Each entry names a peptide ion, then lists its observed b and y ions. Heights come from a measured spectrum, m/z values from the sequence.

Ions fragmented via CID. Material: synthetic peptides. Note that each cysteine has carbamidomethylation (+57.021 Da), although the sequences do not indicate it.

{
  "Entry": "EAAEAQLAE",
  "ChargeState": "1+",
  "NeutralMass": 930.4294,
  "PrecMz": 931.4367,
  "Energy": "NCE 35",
  "msms": [[272.124,2,"b3"],[401.167,2,"b4"],[460.240,5,"y4"],[472.204,5,"b5"],[531.277,7,"y5"],[600.262,20,"b6"],[660.320,6,"y6"],[713.346,74,"b7"],[731.357,4,"y7"],[784.384,100,"b8"],[802.394,2,"y8"]]
}

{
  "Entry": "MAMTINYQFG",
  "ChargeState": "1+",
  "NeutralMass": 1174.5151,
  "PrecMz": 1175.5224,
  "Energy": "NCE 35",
  "msms": [[351.166,1,"y3"],[435.173,1,"b4"],[514.230,5,"y4"],[548.257,7,"b5"],[628.273,18,"y5"],[662.300,11,"b6"],[741.357,7,"y6"],[825.363,43,"b7"],[842.404,15,"y7"],[953.422,56,"b8"],[973.445,14,"y8"],[1044.482,3,"y9"],[1100.490,100,"b9"]]
}

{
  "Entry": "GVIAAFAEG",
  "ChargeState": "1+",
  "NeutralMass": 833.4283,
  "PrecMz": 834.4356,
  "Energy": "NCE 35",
  "msms": [[412.255,7,"b5"],[423.187,2,"y4"],[494.225,3,"y5"],[559.324,24,"b6"],[565.262,4,"y6"],[630.361,44,"b7"],[678.346,3,"y7"],[759.404,100,"b8"]]
}

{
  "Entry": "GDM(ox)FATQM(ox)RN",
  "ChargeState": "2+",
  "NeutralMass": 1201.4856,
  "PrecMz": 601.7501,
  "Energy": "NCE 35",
  "msms": [[289.162,17,"y2"],[320.091,20,"b3"],[436.197,51,"y3"],[442.208,5,"y7 2+"],[467.159,16,"b4"],[515.726,41,"y8 2+"],[535.723,78,"b9 2+"],[538.197,57,"b5"],[564.256,61,"y4"],[573.239,9,"y9 2+"],[639.244,12,"b6"],[665.304,100,"y5"],[736.341,51,"y6"],[767.303,17,"b7"],[883.409,43,"y7"],[914.338,9,"b8"],[1030.444,2,"y8"],[1070.439,2,"b9"]]
}

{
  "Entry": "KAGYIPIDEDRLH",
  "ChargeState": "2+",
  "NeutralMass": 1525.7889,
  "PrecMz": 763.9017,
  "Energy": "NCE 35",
  "msms": [[420.224,3,"b4"],[425.262,5,"y3"],[497.751,6,"y8 2+"],[533.308,28,"b5"],[540.289,4,"y4"],[554.293,1,"y9 2+"],[629.825,2,"b11 2+"],[630.361,2,"b6"],[664.336,5,"y11 2+"],[669.331,15,"y5"],[686.367,6,"b12 2+"],[699.854,13,"y12 2+"],[743.445,4,"b7"],[784.358,5,"y6"],[858.472,14,"b8"],[897.442,2,"y7"],[987.515,4,"b9"],[994.495,100,"y8"],[1102.542,6,"b10"],[1107.579,9,"y9"],[1258.643,1,"b11"],[1327.664,3,"y11"],[1371.727,4,"b12"],[1398.701,2,"y12"]]
}

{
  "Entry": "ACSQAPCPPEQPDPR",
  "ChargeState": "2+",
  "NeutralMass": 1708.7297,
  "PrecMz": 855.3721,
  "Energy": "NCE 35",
  "msms": [[272.172,26,"y2"],[387.199,2,"y3"],[419.706,1,"y7 2+"],[447.166,2,"b4"],[468.233,2,"y8 2+"],[484.251,13,"y4"],[518.203,24,"b5"],[548.248,3,"y9 2+"],[596.774,8,"y10 2+"],[612.310,15,"y5"],[615.255,2,"b6"],[632.293,6,"y11 2+"],[696.322,2,"y12 2+"],[739.838,15,"y13 2+"],[741.353,2,"y6"],[775.286,28,"b7"],[819.854,21,"y14 2+"],[838.405,38,"y7"],[935.458,62,"y8"],[969.392,1,"b9"],[1095.489,2,"y9"],[1098.434,10,"b10"],[1192.542,100,"y10"],[1226.493,27,"b11"],[1263.579,13,"y11"],[1438.573,50,"b13"],[1478.669,2,"y13"],[1535.625,1,"b14"]]
}

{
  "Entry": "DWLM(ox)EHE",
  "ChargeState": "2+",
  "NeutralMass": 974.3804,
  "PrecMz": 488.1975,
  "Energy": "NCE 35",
  "msms": [[285.119,7,"y2"],[302.114,44,"b2"],[337.644,2,"y5 2+"],[414.162,9,"y3"],[415.198,12,"b3"],[430.684,6,"y6 2+"],[561.197,39,"y4"],[562.233,15,"b4"],[674.281,100,"y5"],[691.276,1,"b5"],[828.334,3,"b6"]]
}

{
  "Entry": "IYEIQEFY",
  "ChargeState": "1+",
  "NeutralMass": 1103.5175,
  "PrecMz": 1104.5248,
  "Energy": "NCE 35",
  "msms": [[406.197,11,"b3"],[519.281,6,"b4"],[586.251,11,"y4"],[647.340,15,"b5"],[699.335,5,"y5"],[776.383,38,"b6"],[828.377,2,"y6"],[923.451,100,"b7"]]
}

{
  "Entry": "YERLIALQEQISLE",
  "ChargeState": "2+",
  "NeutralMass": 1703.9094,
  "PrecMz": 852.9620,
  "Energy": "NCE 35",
  "msms": [[261.145,5,"y2"],[293.113,2,"b2"],[348.177,15,"y3"],[449.214,12,"b3"],[461.261,12,"y4"],[558.806,3,"b9 2+"],[562.298,10,"b4"],[589.319,12,"y5"],[622.835,24,"b10 2+"],[675.382,100,"b5"],[679.377,32,"b11 2+"],[706.909,8,"y12 2+"],[718.362,20,"y6"],[722.893,93,"b12 2+"],[746.420,64,"b6"],[771.430,46,"y13 2+"],[779.435,71,"b13 2+"],[859.504,64,"b7"],[959.504,31,"y8"],[987.562,75,"b8"],[1030.542,41,"y9"],[1116.605,31,"b9"],[1143.626,7,"y10"],[1244.663,44,"b10"],[1256.710,5,"y11"],[1357.747,86,"b11"],[1412.811,2,"y12"],[1444.779,25,"b12"]]
}

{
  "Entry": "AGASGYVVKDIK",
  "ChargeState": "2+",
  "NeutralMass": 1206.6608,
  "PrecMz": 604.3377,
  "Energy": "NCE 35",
  "msms": [[260.197,42,"y2"],[287.135,1,"b4"],[344.156,2,"b5"],[375.224,8,"y3"],[432.763,5,"y7 2+"],[461.274,3,"y8 2+"],[474.743,3,"b10 2+"],[503.319,9,"y4"],[504.790,17,"y9 2+"],[507.220,6,"b6"],[531.285,8,"b11 2+"],[540.308,15,"y10 2+"],[568.819,10,"y11 2+"],[701.456,18,"y6"],[705.357,7,"b8"],[833.452,15,"b9"],[864.519,9,"y7"],[921.540,18,"y8"],[948.479,100,"b10"],[1008.572,7,"y9"],[1061.563,19,"b11"],[1079.609,3,"y10"]]
}

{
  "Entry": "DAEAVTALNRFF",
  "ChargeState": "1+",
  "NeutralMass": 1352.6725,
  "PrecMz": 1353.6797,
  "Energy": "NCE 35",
  "msms": [[658.304,1,"b7"],[696.383,1,"y5"],[767.420,2,"y6"],[771.388,1,"b8"],[868.468,2,"y7"],[967.536,2,"y8"],[1038.573,33,"y9"],[1041.532,14,"b10"],[1167.616,2,"y10"],[1188.601,9,"b11"],[1238.653,100,"y11"]]
}

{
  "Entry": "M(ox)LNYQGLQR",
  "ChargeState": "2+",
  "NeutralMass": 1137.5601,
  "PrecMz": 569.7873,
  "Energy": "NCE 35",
  "msms": [[175.119,6,"y1"],[261.127,31,"b2"],[303.178,27,"y2"],[375.170,20,"b3"],[416.262,8,"y3"],[439.728,5,"y7 2+"],[473.283,76,"y4"],[538.233,100,"b4"],[601.342,49,"y5"],[666.292,22,"b5"],[723.313,3,"b6"],[764.405,67,"y6"],[836.397,8,"b7"],[878.448,94,"y7"],[964.456,9,"b8"],[991.532,4,"y8"]]
}

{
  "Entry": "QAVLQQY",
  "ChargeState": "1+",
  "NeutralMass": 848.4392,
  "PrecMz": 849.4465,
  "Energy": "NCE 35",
  "msms": [[299.171,7,"b3"],[310.140,9,"y2"],[412.255,19,"b4"],[438.198,16,"y3"],[540.314,43,"b5"],[551.282,20,"y4"],[650.351,34,"y5"],[668.373,100,"b6"],[721.388,12,"y6"]]
}

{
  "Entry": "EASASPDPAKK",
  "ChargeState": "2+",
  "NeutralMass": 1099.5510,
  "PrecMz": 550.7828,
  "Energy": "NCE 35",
  "msms": [[201.087,4,"b2"],[288.119,6,"b3"],[346.245,3,"y3"],[359.156,6,"b4"],[371.708,2,"y7 2+"],[407.227,3,"y8 2+"],[443.298,100,"y4"],[446.188,17,"b5"],[450.743,38,"y9 2+"],[477.730,6,"b10 2+"],[486.261,23,"y10 2+"],[543.241,29,"b6"],[558.325,3,"y5"],[655.377,69,"y6"],[658.268,34,"b7"],[742.409,35,"y7"],[813.446,17,"y8"],[826.358,5,"b9"],[900.479,15,"y9"],[954.453,18,"b10"]]
}